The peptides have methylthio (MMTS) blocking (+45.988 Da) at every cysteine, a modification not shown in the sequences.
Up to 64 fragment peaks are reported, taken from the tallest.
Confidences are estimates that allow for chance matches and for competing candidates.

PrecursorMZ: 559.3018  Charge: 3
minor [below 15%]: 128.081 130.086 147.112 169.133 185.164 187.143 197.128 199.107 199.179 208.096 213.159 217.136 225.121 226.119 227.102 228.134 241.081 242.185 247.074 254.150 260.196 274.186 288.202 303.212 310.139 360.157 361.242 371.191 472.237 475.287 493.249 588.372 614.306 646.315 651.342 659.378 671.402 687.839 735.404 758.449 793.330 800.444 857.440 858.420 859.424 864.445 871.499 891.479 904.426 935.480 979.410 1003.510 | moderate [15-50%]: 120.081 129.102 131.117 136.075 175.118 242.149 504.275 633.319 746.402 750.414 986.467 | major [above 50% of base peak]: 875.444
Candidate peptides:
- IKTPETAAEM(+15.99)INTIK (confidence 90%)
Formula: C72H126N18O25S | Theoretical neutral mass: 1674.8862 Da | Precursor mass error: -1.6 ppm | Backbone bonds with an ion: 9 of 14 | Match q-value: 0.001 | Protein: Translation initiation factor eIF2B subunit alpha (GCN3, P14741) | Measured neutral mass: 1674.884 Da
Peaks accounted for: [(129.102, "y1-H2O+"), (130.086, "y1-NH3+"), (147.112, "y1+"), (242.185, "b2+"), (260.196, "y2+"), (361.242, "y3+"), (475.287, "y4+"), (588.372, "y5+"), (671.402, "y6-CH4SO+"), (735.404, "y6+"), (800.444, "y7-CH4SO+"), (864.445, "y7+"), (935.480, "y8+")]

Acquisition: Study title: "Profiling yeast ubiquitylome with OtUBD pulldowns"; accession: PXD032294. Sampled organism(s): Saccharomyces cerevisiae. Sample details: material: whole cell lysate, affinity pulldown eluate; medium: YPD; time: mid-exponential phase. The digest was prepared with trypsin. Spectra were acquired on Q Exactive.